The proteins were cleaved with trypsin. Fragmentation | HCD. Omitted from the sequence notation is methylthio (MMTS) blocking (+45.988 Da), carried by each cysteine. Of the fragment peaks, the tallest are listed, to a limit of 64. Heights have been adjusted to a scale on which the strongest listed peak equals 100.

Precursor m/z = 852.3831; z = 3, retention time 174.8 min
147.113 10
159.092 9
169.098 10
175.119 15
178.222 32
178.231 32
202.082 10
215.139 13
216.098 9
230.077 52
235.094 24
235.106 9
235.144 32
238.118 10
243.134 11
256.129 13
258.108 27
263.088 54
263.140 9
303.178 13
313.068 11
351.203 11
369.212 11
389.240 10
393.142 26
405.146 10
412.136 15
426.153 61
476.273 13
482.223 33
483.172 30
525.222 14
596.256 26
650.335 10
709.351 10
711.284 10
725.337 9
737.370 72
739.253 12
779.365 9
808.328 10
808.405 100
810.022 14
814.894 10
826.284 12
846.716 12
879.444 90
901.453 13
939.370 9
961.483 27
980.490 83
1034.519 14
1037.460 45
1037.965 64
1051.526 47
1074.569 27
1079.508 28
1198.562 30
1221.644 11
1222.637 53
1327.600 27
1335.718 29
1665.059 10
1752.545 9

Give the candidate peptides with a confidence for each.
- LCYVALDFEQEM[+15.9949]ATAASSSSLEK (confident, 99%)

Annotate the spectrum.
808.405 = y8, 879.444 = y9, 980.490 = y10, 737.370 = y7, 426.153 = b3, 263.088 = b2, 1051.526 = y11, 235.144 = internal-YV-CO, 1198.562 = y12, 483.172 = internal-CYVA, 1327.600 = y13, 258.108 = internal-EQ, 596.256 = b5, 235.094 = a2, 412.136 = internal-CYV, 525.222 = b4, 215.139 = internal-LE-CO, 476.273 = y4, 846.716 = precursor-NH3+++, 243.134 = internal-LE, 313.068 = internal-CY, 650.335 = y6, 389.240 = y3, 147.113 = y1, 405.146 = internal-QEM[+15.9949], 263.140 = internal-YV

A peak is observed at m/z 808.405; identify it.
You are looking at y8 at m/z 808.405, which corresponds to the last 8 residues (ASSSSLEK), charge 1+.

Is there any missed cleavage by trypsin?
No.

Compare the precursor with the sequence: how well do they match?
Calculation gives m/z 852.3832, hence an error of -0.1 ppm.